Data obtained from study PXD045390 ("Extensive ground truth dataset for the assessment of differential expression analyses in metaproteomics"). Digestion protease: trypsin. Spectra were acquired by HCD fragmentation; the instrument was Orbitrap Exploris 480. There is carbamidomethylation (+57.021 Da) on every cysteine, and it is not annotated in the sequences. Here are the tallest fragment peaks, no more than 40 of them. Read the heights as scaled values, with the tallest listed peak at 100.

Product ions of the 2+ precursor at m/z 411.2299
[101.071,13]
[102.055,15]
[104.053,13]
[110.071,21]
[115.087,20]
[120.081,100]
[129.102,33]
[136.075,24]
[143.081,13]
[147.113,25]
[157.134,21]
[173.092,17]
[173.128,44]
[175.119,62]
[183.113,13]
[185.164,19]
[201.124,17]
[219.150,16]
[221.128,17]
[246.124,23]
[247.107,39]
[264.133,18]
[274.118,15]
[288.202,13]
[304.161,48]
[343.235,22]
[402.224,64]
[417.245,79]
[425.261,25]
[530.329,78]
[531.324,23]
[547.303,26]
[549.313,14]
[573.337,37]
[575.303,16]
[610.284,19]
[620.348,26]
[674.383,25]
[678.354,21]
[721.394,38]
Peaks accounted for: 175.12 -> y1 +R, 288.20 -> y2 +I, 573.34 -> y5 +DAV, 674.38 -> y6 +T, 221.13 -> a2, 402.22 -> prec-H2O 2+, 120.08 -> imm F
Possible peptides: {"FTDAVIR": 0.80, "another sequence or form": 0.20}
Neutral mass: 820.445 Da